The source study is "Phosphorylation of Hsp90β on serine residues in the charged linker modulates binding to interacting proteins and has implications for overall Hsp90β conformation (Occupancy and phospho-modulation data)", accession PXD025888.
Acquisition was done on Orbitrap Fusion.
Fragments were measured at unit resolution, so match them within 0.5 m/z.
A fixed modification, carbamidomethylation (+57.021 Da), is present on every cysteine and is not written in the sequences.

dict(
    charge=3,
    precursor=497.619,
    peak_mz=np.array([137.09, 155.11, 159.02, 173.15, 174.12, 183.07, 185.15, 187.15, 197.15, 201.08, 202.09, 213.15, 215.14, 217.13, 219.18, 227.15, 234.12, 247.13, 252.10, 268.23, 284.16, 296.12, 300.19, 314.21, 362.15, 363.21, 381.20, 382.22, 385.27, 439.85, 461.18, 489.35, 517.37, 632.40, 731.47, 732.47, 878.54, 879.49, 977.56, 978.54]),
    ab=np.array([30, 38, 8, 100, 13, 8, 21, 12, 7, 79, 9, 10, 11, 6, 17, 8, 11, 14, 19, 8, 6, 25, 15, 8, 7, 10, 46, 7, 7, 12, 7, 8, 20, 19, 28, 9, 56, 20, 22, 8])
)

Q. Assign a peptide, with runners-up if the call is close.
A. AELSLVFVDK[Label:13C(6)15N(2)]PEK[Label:13C(6)15N(2)]
Probability: 99%

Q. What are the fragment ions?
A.
137.09,y_1-18
155.11,y_1
173.15,a_2
183.07,b_2-18
201.08,b_2
284.16,y_2
296.12,b_3-18
314.21,b_3
363.21,y_3-18
381.20,y_3
382.22,y_3+i
439.85,y_7(2+)
489.35,y_8(2+)
517.37,y_4
632.40,y_5
731.47,y_6
732.47,y_6+i
878.54,y_7
879.49,y_7+i
977.56,y_8
978.54,y_8+i

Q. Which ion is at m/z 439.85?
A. For m/z 439.85, the assignment is y_7(2+): the last 7 residues (FVDKPEK), charge 2+.

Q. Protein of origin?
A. Long-chain-fatty-acid--CoA ligase 1 (ACSL1, P33121), residues 193 to 205.

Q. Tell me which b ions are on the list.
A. b2 and b3.

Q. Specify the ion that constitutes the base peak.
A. m/z 173.15 is assigned as a_2, that is, the first 2 residues (AE), charge 1+, minus CO.